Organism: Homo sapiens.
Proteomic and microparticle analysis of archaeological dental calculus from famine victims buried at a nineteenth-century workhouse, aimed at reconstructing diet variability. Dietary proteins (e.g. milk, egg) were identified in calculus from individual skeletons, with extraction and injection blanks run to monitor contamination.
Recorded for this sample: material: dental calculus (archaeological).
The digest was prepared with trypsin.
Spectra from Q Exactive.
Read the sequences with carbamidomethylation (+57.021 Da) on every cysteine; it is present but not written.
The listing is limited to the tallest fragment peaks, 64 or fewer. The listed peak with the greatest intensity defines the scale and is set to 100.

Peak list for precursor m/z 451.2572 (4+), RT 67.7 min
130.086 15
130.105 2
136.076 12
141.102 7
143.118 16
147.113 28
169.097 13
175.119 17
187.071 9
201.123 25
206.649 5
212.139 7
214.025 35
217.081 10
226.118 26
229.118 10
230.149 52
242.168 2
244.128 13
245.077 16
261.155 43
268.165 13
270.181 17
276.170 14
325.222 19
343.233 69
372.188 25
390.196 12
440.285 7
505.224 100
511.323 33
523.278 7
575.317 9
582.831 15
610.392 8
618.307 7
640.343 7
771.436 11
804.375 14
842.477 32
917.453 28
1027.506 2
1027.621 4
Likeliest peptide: TKIPAVFKIDALN[+0.9840]ENK, 99%
Elemental formula: C82H136N20O25; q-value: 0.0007; Species: Bos taurus; Order taken from the database: T1-K2, D10-A11
Peak identities: 130.086 [y1-NH3], 141.102 [internal PA-CO], 147.113 [y1], 169.097 [internal PA], 187.071 [internal DA], 201.123 [internal ID-CO], 212.139 [b2-H2O], 217.081 [internal N[+0.9840]E-CO], 229.118 [internal ID], 230.149 [b2], 244.128 [y2-NH3], 245.077 [internal N[+0.9840]E], 261.155 [y2], 268.165 [internal PAV], 276.170 [internal FK], 325.222 [b3-H2O], 343.233 [b3], 372.188 [y3-H2O], 390.196 [y3], 440.285 [b4], 505.224 [y4], 511.323 [b5], 523.278 [y9²⁺], 610.392 [b6], 618.307 [y5], 771.436 [b14²⁺], 804.375 [y7], 917.453 [y8]